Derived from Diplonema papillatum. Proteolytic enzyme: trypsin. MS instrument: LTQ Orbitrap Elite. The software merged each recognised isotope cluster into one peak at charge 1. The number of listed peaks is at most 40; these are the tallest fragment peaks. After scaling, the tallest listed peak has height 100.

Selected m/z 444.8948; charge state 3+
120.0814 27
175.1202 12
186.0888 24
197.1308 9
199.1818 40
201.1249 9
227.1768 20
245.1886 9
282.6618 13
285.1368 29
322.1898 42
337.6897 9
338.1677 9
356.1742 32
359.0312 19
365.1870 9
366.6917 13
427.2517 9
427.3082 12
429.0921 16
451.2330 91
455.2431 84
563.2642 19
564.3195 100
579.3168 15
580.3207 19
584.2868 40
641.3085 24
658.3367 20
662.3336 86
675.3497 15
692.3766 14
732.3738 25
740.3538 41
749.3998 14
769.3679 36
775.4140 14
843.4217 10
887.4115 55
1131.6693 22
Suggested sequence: HFAVEGQLEFR - 99%
Chemical formula: C61H89N17O17
Mass error: +0.3 ppm
Bonds covered: 9 of 10
From protein: Heat shock protein 90 (HSP-90, Q8I8Z4)
Location: 287-297
Order not shown by the fragments: H1-F2
Matched peaks:
  564.32 y4
  451.23 y3
  455.24 b4
  322.19 y2
  584.29 b5
  769.37 b7
  356.17 b3
  285.14 b2
  120.08 immonium F
  732.37 y6-NH3
  186.09 GQ internal
  641.31 b6
  675.35 y5-NH3
  749.40 y6
  692.38 y5
  282.66 y4++
  366.69 y6-NH3++
  175.12 y1
  337.69 y5-H2O++
  338.17 b3-H2O
  427.25 a4